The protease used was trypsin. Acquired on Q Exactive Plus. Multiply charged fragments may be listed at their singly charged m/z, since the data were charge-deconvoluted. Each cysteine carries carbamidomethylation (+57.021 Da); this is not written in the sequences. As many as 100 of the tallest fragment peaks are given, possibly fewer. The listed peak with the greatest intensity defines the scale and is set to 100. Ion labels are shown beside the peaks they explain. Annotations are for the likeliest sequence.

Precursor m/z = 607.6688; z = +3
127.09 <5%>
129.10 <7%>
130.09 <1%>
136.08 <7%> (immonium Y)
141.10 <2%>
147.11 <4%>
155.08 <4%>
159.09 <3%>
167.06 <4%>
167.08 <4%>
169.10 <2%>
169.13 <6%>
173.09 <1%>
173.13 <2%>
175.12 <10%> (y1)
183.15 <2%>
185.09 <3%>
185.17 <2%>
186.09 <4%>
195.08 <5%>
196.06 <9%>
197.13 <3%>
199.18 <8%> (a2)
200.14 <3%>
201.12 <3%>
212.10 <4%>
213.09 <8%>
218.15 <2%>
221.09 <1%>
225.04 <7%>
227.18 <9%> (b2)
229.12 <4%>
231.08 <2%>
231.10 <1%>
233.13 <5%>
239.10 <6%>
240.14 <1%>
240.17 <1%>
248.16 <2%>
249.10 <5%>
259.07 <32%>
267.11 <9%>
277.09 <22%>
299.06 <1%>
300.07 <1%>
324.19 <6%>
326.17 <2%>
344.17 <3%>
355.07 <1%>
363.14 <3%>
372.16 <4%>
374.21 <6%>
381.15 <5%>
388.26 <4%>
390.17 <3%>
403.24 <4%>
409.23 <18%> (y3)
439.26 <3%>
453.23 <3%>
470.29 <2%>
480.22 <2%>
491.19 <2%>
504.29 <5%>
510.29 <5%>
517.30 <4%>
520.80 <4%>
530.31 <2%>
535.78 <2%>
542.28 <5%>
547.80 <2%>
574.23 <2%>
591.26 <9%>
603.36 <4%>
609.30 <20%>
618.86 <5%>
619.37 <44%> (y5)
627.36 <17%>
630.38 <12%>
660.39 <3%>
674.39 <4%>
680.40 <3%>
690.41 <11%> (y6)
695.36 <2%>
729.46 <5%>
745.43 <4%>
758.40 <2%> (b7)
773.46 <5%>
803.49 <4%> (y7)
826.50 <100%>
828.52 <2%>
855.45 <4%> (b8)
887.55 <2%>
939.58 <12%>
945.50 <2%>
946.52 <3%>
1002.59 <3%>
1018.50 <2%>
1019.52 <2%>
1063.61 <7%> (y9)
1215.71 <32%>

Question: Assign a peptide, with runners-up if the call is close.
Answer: LLVETDSPYLAPIPHR
How sure: 99%